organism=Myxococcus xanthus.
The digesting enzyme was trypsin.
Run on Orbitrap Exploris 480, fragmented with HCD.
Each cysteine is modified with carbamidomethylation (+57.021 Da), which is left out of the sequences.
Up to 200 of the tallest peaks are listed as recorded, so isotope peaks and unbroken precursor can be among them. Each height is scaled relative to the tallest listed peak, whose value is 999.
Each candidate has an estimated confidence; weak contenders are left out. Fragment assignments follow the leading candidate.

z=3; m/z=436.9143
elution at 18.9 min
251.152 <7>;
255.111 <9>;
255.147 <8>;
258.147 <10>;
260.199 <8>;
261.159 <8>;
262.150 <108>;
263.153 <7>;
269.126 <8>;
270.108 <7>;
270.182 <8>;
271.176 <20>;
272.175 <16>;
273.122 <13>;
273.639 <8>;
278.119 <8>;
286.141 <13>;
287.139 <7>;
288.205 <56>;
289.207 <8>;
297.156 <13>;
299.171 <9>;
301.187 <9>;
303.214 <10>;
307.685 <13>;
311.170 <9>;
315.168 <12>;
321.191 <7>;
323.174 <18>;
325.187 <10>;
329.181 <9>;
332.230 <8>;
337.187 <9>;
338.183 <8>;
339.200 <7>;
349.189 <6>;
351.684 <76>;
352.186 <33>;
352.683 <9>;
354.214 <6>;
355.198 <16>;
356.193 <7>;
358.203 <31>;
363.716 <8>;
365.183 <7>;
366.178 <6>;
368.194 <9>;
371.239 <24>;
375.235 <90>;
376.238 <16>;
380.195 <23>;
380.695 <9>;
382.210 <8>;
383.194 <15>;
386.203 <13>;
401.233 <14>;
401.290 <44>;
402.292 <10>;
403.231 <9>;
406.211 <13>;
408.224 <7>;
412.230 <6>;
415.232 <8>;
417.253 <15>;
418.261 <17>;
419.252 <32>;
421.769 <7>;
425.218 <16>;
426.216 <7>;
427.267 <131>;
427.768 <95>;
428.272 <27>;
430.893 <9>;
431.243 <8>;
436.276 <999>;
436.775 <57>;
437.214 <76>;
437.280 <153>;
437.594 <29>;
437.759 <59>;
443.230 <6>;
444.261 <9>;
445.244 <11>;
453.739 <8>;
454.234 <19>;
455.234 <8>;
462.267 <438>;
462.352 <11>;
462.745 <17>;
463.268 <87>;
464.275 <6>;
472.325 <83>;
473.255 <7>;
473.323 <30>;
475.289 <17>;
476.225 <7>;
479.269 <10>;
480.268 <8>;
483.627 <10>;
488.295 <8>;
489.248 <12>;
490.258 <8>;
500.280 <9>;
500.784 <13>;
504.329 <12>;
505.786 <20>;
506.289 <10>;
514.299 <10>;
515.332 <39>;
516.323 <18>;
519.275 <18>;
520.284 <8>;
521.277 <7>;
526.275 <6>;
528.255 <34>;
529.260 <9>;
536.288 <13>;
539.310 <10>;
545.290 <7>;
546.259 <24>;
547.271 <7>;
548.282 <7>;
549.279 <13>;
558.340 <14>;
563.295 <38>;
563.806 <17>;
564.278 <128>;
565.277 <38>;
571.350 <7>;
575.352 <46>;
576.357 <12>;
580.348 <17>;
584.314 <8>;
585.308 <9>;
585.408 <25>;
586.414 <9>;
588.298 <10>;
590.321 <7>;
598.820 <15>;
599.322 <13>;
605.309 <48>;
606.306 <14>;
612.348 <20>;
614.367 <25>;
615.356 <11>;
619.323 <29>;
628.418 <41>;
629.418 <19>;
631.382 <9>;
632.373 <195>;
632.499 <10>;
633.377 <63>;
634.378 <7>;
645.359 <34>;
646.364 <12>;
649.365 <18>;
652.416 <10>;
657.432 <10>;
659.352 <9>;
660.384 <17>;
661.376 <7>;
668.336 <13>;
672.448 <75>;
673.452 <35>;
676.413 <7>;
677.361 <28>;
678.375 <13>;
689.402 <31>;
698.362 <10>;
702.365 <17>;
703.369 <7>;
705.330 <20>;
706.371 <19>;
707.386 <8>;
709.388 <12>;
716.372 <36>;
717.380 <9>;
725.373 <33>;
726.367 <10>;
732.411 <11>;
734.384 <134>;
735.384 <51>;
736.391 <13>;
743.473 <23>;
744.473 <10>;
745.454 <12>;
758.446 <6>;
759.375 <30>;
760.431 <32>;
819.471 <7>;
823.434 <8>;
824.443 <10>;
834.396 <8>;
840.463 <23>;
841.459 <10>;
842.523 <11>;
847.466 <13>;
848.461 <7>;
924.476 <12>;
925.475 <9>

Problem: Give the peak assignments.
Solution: 258.147 is int(GLS), 262.150 is y2, 263.153 is y2 isotope, 273.122 is int(GGTG), 273.639 is b6-H2O++, 307.685 is y6-H2O++, 321.191 is a3, 329.181 is int(GTGL), 349.189 is b3, 375.235 is y3, 376.238 is y3 isotope, 406.211 is b4, 415.232 is b9-H2O++, 431.243 is precursor-NH3+++, 444.261 is y4-H2O, 445.244 is y4-NH3, 462.267 is y4, 463.268 is y4 isotope, 464.275 is y4 2nd isotope, 489.248 is b5-H2O, 500.280 is y11-H2O++, 564.278 is b6, 565.277 is b6 isotope, 575.352 is y5, 576.357 is y5 isotope, 614.367 is y6-H2O, 632.373 is y6, 633.377 is y6 isotope, 634.378 is y6 2nd isotope, 649.365 is a7, 659.352 is b7-H2O, 677.361 is b7, 716.372 is b8-H2O, 717.380 is b8-H2O isotope, 734.384 is b8, 735.384 is b8 isotope, 736.391 is b8 2nd isotope, 745.454 is y7, 819.471 is a9, 847.466 is b9

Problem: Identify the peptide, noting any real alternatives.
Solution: KYGGTGLGLSISR (0.99)
Apparently also in the isolation window: GKEFQDITNETFKGK/4 at m/z 436.22, with 315.168 is b3, 332.230 is y3, 580.348 is y5, 709.388 is y6, 823.434 is y7, 924.476 is y8